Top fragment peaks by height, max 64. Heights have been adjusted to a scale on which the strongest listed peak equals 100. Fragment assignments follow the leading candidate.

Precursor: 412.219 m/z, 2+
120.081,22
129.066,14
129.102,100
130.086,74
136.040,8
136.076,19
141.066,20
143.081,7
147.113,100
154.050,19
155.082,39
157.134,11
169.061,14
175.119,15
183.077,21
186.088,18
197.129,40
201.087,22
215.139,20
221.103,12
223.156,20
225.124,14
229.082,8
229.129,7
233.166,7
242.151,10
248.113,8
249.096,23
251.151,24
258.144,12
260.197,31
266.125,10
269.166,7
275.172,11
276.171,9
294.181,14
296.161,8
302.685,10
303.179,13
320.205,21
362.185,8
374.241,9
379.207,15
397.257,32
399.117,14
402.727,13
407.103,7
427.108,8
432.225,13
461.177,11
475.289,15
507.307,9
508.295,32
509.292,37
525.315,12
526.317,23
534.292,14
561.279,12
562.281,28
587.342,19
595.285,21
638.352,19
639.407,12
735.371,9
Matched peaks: [(147.113, "y1 +K"), (275.172, "y2 +Q"), (374.241, "y3 +V"), (475.289, "y4 +T"), (638.352, "y5 +Y"), (186.088, "b2 +AN"), (129.102, "y1-18"), (130.086, "y1-17"), (258.144, "y2-17"), (735.371, "y6-17"), (169.061, "b2-17"), (136.076, "imm. Y")]
What it could be:
1. ANYTVQK	0.99
PTMs: none
Calculated monoisotopic mass: 822.4236 Da
Bond coverage: 5 of 6
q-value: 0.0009
Taxon: Dicentrarchus labrax
Observed mass: 822.423 Da

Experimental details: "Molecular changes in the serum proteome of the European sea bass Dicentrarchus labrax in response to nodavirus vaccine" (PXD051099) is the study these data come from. The biological material was derived from Dicentrarchus labrax. The sample: material: blood serum. Proteins were proteolysed with trypsin. MS instrument: Orbitrap Exploris 480.